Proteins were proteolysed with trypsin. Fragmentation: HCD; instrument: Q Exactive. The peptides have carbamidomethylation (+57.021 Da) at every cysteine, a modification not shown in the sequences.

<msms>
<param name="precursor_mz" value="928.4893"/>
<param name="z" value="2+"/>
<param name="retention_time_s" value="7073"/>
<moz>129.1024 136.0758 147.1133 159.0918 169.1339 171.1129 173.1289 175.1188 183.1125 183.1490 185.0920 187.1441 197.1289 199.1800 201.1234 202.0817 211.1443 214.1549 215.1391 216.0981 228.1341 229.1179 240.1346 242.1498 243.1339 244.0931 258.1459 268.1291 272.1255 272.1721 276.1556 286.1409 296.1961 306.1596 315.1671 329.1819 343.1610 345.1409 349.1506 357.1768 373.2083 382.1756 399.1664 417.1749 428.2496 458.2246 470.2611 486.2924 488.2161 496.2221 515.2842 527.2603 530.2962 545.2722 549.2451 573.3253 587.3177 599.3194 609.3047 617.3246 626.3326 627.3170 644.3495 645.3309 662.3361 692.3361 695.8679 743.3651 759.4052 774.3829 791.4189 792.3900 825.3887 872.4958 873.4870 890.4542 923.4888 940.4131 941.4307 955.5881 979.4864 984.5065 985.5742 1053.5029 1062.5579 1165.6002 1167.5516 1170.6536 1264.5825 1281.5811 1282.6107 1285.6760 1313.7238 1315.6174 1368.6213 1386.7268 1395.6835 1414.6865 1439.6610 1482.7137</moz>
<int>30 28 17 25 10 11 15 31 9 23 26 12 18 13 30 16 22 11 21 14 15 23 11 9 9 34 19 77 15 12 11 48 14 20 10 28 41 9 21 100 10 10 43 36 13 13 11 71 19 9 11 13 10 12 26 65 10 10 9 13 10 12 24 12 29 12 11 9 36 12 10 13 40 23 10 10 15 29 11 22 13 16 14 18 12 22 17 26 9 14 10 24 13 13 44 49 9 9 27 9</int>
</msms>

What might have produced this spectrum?
IDQITDGQLLWSPLEK
Certainty: firm

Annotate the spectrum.
129.10 y1-H2O+ | 147.11 y1+ | 159.09 imm. W | 201.12 a2+ | 229.12 b2+ | 258.15 y2-H2O+ | 276.16 y2+ | 329.18 a3+ | 357.18 b3+ | 458.22 internal DQIT | 470.26 b4+ | 486.29 y4+ | 573.33 y5+ | 743.37 b7+ | 759.41 y6+ | 872.50 y7+ | 984.51 b9+ | 985.57 y8+ | 1170.65 y10+ | 1285.68 y11+ | 1386.73 y12+

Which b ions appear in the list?
b2, b3, b4, b7 and b9.